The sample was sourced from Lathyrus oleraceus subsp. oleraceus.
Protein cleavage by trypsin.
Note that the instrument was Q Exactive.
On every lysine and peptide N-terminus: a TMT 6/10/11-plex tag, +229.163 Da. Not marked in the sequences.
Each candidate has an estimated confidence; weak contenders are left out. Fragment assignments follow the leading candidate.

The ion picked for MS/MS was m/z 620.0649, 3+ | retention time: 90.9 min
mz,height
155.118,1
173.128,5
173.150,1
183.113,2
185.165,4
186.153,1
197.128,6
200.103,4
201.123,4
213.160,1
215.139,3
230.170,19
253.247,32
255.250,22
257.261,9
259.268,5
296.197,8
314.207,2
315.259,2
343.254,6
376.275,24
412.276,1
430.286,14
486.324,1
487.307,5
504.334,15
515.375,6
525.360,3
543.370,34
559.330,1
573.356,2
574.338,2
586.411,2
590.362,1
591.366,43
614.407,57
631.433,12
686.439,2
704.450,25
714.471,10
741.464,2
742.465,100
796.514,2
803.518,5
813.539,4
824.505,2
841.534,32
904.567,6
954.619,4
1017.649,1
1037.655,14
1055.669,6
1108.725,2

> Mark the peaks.
742.47: b5 | 614.41: b4 | 591.37: y3 | 543.37: b3 | 841.53: b6 | 704.45: y4 | 376.28: y1 | 230.17: intact tag | 504.33: y2 | 1037.66: b8-H2O | 430.29: b2 | 714.47: a5 | 296.20: int. VLT-H2O | 343.25: b1 | 904.57: y6 | 197.13: int. LT-H2O | 1055.67: b8 | 515.38: a3 | 173.13: int. SI-CO | 487.31: y2-NH3 | 803.52: y5 | 201.12: int. SI | 954.62: b7 | 185.17: int. VL-CO | 200.10: int. AQ | 813.54: a6 | 525.36: b3-H2O | 215.14: int. LT | 315.26: a1 | 586.41: a4 | 183.11: int. SI-H2O | 574.34: y3-NH3 | 573.36: y3-H2O | 824.51: b6-NH3 | 314.21: int. VLT | 686.44: y4-H2O | 213.16: int. VL | 412.28: b2-H2O | 486.32: y2-H2O | 1017.65: y7

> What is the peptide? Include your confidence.
1. LSIAQVLTVISQK: 99%

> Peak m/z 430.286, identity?
m/z: 430.286 | Ion: b2 | Description: the first 2 residues (LS), charge 1+

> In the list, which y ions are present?
y1, y2, y3, y4, y5, y6 and y7.